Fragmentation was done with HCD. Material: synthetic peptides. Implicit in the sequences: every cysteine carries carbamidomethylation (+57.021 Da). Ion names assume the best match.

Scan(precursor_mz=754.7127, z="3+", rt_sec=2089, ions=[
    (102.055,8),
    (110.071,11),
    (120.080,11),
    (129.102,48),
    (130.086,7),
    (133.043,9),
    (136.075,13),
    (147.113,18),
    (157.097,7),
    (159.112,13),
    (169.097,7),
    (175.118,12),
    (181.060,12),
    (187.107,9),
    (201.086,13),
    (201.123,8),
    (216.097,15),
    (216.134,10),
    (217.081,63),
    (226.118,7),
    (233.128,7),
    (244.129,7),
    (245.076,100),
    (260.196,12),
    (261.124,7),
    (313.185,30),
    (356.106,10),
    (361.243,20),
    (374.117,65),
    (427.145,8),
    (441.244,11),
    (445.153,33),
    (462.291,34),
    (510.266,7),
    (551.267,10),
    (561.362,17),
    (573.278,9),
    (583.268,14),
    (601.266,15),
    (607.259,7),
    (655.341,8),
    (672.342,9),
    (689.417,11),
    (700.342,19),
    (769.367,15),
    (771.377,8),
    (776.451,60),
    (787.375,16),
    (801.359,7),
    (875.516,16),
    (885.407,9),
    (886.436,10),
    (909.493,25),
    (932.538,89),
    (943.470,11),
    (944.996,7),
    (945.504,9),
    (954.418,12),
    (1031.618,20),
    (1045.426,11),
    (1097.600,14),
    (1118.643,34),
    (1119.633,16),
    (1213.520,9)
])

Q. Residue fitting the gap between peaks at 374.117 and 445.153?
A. The gap comes to 71.036. The residue that fits is alanine (A), residue mass 71.037.

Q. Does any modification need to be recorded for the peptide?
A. None to report.

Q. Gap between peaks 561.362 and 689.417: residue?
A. The difference is 128.055, which corresponds to glutamine (Q), residue mass 128.059.

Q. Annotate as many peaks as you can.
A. 147.113 y1, 260.196 y2, 361.243 y3, 462.291 y4, 561.362 y5, 689.417 y6, 776.451 y7, 875.516 y8, 932.538 y9, 1031.618 y10, 1118.643 y11, 909.493 y17^2, 944.996 y18^2, 245.076 b2, 374.117 b3, 445.153 b4, 1045.426 b9, 129.102 y1-H2O, 130.086 y1-NH3, 356.106 b3-H2O, 427.145 b4-H2O, 1213.520 b11-H2O, 607.259 b11-H2O^2, 217.081 a2, 157.097 int VG, 159.112 int VS-CO, 169.097 int AP, 187.107 int VS, 201.086 int EA, 201.123 int VT, 216.097 int SQ, 216.134 int SK, 226.118 int SVG-H2O, 244.129 int SVG, 313.185 int PSK, 441.244 int PSKQ, 700.342 int PSKQCV, 102.055 immonium E, 133.043 immonium C(cam), 945.504 y18^2 iso1

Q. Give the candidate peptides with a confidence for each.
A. DEEAPSKQCVSVGVSQVTTLK (99%)

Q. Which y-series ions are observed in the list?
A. y1, y2, y3, y4, y5, y6, y7, y8, y9, y10, y11, y17 and y18.